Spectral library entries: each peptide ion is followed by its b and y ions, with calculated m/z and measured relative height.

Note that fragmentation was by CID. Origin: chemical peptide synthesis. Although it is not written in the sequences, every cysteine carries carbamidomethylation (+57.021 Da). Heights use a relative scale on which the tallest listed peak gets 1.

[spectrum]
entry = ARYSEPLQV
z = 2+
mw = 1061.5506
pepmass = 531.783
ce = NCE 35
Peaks
mz 228.146; RelativeIntensity 0.050; assignment b2 | mz 246.145; RelativeIntensity 0.050; assignment y2 | mz 352.672; RelativeIntensity 0.030; assignment b6^2 | mz 409.214; RelativeIntensity 0.100; assignment b7^2 | mz 456.282; RelativeIntensity 0.180; assignment y4
mz 473.243; RelativeIntensity 1.000; assignment b8^2 | mz 478.241; RelativeIntensity 0.010; assignment b4 | mz 607.283; RelativeIntensity 0.260; assignment b5 | mz 817.420; RelativeIntensity 0.150; assignment b7 | mz 945.479; RelativeIntensity 0.030; assignment b8

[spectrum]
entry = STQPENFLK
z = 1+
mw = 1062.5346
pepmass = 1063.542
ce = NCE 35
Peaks
mz 407.265; RelativeIntensity 0.040; assignment y3 | mz 414.198; RelativeIntensity 0.010; assignment b4 | mz 521.308; RelativeIntensity 0.170; assignment y4 | mz 543.241; RelativeIntensity 0.010; assignment b5 | mz 657.284; RelativeIntensity 0.020; assignment b6
mz 747.404; RelativeIntensity 1.000; assignment y6 | mz 804.352; RelativeIntensity 0.150; assignment b7 | mz 875.462; RelativeIntensity 0.030; assignment y7 | mz 917.436; RelativeIntensity 0.160; assignment b8 | mz 976.510; RelativeIntensity 0.020; assignment y8

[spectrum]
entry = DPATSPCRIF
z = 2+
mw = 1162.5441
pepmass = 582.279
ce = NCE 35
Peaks
mz 166.086; RelativeIntensity 0.010; assignment y1 | mz 213.087; RelativeIntensity 0.060; assignment b2 | mz 279.170; RelativeIntensity 0.040; assignment y2 | mz 284.124; RelativeIntensity 0.210; assignment b3 | mz 346.681; RelativeIntensity 0.030; assignment y5^2
mz 385.172; RelativeIntensity 0.360; assignment b4 | mz 390.197; RelativeIntensity 0.020; assignment y6^2 | mz 435.271; RelativeIntensity 0.060; assignment y3 | mz 443.198; RelativeIntensity 0.170; assignment b8^2 | mz 472.204; RelativeIntensity 0.170; assignment b5
mz 476.239; RelativeIntensity 0.050; assignment y8^2 | mz 499.740; RelativeIntensity 0.580; assignment b9^2 | mz 524.766; RelativeIntensity 0.150; assignment y9^2 | mz 569.257; RelativeIntensity 0.080; assignment b6 | mz 595.302; RelativeIntensity 0.030; assignment y4
mz 692.355; RelativeIntensity 1.000; assignment y5 | mz 729.287; RelativeIntensity 0.040; assignment b7 | mz 779.387; RelativeIntensity 0.910; assignment y6 | mz 880.435; RelativeIntensity 0.420; assignment y7 | mz 885.388; RelativeIntensity 0.100; assignment b8
mz 951.472; RelativeIntensity 0.080; assignment y8 | mz 998.472; RelativeIntensity 0.160; assignment b9